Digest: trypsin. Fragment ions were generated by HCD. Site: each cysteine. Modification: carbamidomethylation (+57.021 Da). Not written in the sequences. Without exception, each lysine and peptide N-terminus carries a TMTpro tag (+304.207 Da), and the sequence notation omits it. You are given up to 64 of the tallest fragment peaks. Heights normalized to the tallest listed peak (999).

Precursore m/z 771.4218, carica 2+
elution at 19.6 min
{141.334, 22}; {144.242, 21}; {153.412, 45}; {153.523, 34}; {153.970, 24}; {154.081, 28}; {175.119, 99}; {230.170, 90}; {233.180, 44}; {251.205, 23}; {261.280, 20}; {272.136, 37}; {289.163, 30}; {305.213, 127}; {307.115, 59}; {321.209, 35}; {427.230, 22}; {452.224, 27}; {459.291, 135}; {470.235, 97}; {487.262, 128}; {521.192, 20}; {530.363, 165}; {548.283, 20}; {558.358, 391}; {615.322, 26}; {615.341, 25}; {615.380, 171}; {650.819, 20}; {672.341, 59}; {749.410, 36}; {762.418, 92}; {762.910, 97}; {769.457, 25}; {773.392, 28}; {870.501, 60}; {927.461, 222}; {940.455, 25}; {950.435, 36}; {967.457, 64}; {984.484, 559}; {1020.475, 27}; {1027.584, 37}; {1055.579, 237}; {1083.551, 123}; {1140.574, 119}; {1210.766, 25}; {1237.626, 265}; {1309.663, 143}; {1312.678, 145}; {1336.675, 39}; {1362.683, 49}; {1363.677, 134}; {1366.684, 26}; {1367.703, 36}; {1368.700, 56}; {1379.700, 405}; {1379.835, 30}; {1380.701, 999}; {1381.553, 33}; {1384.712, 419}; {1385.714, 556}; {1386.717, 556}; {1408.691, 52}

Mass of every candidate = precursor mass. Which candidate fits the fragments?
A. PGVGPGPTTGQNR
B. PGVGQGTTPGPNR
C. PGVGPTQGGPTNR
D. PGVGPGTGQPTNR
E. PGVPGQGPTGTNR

Candidate D, PGVGPGTGQPTNR. For the b and y ions, the match counts are 12 for A, 10 for B, 12 for C, 16 for D and 9 for E.

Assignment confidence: 0.99
Peak labels:
y1	175.119
y2-NH3	272.136
y2	289.163
whole tag	305.213
b2	459.291
y4-NH3	470.235
y4	487.262
a3	530.363
b3	558.358
y5	615.322
b4	615.380
y6	672.341
prec-H2O++	762.418
prec-NH3++	762.910
b6	769.457
y7	773.392
b7	870.501
y9	927.461
y10-NH3	967.457
y10	984.484
a9	1027.584
b9	1055.579
y11	1083.551
y12	1140.574